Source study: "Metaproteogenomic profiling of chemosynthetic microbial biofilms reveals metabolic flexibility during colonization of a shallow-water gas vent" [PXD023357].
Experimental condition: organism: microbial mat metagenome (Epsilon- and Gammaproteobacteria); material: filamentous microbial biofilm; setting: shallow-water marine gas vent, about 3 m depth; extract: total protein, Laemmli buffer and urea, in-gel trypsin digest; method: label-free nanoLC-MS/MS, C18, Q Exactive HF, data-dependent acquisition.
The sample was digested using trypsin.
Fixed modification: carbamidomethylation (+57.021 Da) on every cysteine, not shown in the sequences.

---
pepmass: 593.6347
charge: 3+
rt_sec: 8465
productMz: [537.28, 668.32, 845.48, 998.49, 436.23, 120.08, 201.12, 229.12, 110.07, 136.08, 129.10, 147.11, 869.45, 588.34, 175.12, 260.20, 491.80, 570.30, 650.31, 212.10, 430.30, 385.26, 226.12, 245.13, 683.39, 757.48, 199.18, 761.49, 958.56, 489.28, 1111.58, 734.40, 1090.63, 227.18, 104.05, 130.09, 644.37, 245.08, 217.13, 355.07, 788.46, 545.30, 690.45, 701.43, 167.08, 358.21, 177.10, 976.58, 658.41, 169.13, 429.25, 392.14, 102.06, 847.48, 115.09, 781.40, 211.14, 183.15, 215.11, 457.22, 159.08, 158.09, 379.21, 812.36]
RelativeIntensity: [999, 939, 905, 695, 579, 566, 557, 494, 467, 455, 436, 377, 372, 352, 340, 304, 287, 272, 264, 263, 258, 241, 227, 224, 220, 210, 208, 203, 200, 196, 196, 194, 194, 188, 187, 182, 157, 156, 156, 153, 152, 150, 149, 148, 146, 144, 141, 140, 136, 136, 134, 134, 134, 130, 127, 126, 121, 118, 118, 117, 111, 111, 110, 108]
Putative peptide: YGVHLIADEIMTGFGR (99%)
Chemical formula: C80H123N21O23S
Residues whose order the peaks leave open: Y1-H4, A7-D8, F14-G15
Explained peaks: 537.28 is y(5) | 668.32 is y(6) | 998.49 is b(9) | 436.23 is y(4) | 120.08 is immonium F | 110.07 is immonium H | 136.08 is immonium Y | 869.45 is b(8) | 175.12 is y(1) | 570.30 is b(5) | 650.31 is y(6)-18 | 683.39 is b(6) | 199.18 is int. LI-28 | 1111.58 is b(10) | 227.18 is int. LI | 104.05 is immonium M | 245.08 is int. DE | 102.06 is immonium E | 781.40 is y(7) | 215.11 is y(2)-17 | 457.22 is b(4) | 159.08 is int. TG | 158.09 is y(1)-17 | 379.21 is y(3)